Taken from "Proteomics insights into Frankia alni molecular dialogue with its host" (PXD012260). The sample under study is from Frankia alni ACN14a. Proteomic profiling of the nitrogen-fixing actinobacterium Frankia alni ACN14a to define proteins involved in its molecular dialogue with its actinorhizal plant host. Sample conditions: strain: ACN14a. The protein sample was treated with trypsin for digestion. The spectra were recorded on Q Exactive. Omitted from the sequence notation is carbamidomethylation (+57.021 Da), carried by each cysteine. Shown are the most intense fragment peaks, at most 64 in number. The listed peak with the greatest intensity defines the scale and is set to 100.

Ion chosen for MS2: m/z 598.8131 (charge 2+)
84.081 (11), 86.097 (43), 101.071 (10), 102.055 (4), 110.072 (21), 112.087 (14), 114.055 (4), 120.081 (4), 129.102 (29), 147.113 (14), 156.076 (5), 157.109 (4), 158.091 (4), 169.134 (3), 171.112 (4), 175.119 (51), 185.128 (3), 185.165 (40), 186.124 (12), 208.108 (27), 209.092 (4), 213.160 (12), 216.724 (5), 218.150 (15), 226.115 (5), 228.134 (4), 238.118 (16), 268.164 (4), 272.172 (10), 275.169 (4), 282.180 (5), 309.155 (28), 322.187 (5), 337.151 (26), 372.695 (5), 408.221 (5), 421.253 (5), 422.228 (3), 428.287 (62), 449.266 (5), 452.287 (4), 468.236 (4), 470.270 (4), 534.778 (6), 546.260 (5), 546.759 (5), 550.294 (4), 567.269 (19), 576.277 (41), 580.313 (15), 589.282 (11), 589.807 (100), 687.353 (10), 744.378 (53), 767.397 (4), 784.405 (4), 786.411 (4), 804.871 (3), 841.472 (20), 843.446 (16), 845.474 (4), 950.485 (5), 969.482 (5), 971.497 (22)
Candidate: QPGAVGHEVFR
How sure: 99%
Modifications: none
Theoretical neutral mass: 1195.6098 Da
Stretches of unproven order: G3-A4
Ion assignments: 175.119 y1, 322.187 y2, 421.253 y3, 550.294 y4, 687.353 y5, 744.378 y6, 372.695 y6++, 843.446 y7, 422.228 y7++, 971.497 y9, 534.778 y10++, 226.115 b2, 157.109 y1-H2O, 158.091 y1-NH3, 208.108 b2-H2O, 209.092 b2-NH3, 337.151 b4-NH3, 101.071 a1, 589.807 precursor-H2O++, 171.112 int(AV), 228.134 int(GAV), 102.055 Imm-E, 110.072 Imm-H, 112.087 Imm-R-NH3, 120.081 Imm-F